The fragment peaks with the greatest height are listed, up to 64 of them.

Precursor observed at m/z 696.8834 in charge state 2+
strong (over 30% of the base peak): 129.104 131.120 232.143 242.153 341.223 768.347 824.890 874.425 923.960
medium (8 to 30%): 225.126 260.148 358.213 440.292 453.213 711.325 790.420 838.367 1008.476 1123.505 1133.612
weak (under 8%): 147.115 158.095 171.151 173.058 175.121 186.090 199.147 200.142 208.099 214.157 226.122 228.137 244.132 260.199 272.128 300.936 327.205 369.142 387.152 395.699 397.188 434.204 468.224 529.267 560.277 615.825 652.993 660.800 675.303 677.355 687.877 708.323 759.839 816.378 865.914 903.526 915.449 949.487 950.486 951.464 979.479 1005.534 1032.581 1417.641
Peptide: MKTELLTSNDIK (prob. 90%)
Modified residues: none
Chemical formula: C59H105N15O21S
Calculated mass: 1391.7330 Da
Precursor error: +13.8 ppm
Matched intensity: 11%
Cleavages seen: 6 of 11
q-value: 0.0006
Ion assignments: {"y1-H2O": 129.10, "y1": 147.12, "b2": 260.15, "y2": 260.20, "y6": 677.36, "p-H2O++": 687.88, "y8": 903.53, "y9": 1032.58, "y10": 1133.61}

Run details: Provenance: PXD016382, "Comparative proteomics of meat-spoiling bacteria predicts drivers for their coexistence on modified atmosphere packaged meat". The sample: material: bacterial cells; medium: meat simulation medium; time: exponential growth phase. Enzyme used for proteolysis: trypsin. Instrument: Q Exactive HF-X; fragmentation: HCD.